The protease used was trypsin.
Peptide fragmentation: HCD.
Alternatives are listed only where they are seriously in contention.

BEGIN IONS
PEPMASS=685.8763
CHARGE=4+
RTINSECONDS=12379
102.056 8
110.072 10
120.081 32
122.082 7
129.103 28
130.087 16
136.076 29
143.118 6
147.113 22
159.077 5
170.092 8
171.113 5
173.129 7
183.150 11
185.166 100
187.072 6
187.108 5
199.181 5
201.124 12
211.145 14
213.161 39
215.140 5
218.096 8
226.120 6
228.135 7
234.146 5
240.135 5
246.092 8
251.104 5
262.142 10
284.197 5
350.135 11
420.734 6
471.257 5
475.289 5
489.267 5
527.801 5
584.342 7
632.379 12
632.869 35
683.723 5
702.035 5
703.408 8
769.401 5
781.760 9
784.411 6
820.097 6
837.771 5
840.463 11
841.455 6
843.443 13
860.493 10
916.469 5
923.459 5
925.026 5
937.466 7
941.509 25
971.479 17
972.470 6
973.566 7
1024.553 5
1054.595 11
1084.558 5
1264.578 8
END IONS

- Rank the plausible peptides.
  LVADYMAEKLNLDPLITHTLNLDK
Confidence: confident
Next best: -

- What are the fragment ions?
  y1 = 147.113, y2 = 262.142, y4 = 489.267, y6 = 703.408, y7 = 840.463, y7^2 = 420.734, y8 = 941.509, y8^2 = 471.257, y9 = 1054.595, y9^2 = 527.801, y10^2 = 584.342, y11^2 = 632.869, y15^2 = 860.493, y22^3 = 843.443, b2 = 213.161, b3 = 284.197, y1-H2O = 129.103, y1-NH3 = 130.087, a2 = 185.166, VA-CO internal = 143.118, AD-CO internal = 159.077, VA internal = 171.113, PL-CO internal = 183.150, AD internal = 187.072, PL internal = 211.145, IT internal = 215.140, LN internal = 228.135, ADY internal = 350.135, imm E = 102.056, imm H = 110.072, imm Y = 136.076